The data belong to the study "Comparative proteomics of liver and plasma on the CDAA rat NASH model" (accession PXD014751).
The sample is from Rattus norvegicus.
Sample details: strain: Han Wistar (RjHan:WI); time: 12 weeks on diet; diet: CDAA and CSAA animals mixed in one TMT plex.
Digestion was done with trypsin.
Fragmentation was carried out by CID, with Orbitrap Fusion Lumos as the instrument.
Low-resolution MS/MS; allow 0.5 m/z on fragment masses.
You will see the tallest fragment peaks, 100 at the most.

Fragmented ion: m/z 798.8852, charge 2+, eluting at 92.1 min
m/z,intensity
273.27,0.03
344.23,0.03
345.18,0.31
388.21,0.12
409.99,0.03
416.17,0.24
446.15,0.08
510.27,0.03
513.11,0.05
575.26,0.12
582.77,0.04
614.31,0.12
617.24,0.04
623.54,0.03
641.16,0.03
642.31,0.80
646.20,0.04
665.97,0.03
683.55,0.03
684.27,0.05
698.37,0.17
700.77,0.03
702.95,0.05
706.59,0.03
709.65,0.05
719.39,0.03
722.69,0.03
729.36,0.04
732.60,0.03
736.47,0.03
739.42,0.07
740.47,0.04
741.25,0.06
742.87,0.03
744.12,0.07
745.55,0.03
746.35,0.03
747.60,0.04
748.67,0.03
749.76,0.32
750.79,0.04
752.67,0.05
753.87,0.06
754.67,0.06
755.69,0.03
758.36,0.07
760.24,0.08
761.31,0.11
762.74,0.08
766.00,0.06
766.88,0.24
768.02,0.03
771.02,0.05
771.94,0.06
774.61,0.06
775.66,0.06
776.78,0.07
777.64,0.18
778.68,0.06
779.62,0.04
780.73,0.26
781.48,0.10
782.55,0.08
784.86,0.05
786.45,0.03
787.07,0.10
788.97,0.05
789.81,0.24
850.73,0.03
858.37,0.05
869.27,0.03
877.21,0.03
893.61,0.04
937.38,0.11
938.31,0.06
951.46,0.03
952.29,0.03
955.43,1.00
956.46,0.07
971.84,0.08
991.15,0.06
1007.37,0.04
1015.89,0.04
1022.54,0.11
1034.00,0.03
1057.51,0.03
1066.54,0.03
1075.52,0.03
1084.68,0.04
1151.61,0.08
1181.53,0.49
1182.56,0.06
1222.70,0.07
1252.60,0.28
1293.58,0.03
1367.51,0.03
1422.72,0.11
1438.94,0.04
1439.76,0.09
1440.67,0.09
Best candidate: [TMT6plex]-DAPEPPGEEAAER 0.99
Intensity explained: 52%
Bonds covered: 10 of 12
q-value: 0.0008
Source protein: Inositol 1,4,5-triphosphate receptor associated 2 (Irag2, F1LXR9)
Precursor neutral mass: 1595.756 Da
Residues the ladder does not order: P3-E4, G7-E8
Annotation: b1 at 345.18 | a2 at 388.21 | b2 at 416.17 | y4 at 446.15 | y5 at 575.26 | a4 at 614.31 | b4 at 642.31 | b5 at 739.42 | b5+i at 740.47 | y7 at 761.31 | parent-H2O(2+) at 789.81 | y8 at 858.37 | y9-H2O at 937.38 | y9 at 955.43 | y9+i at 956.46 | b8 at 1022.54 | y10-H2O at 1066.54 | b9 at 1151.61 | y11 at 1181.53 | y11+i at 1182.56 | b10 at 1222.70 | y12 at 1252.60 | b11 at 1293.58 | b12 at 1422.72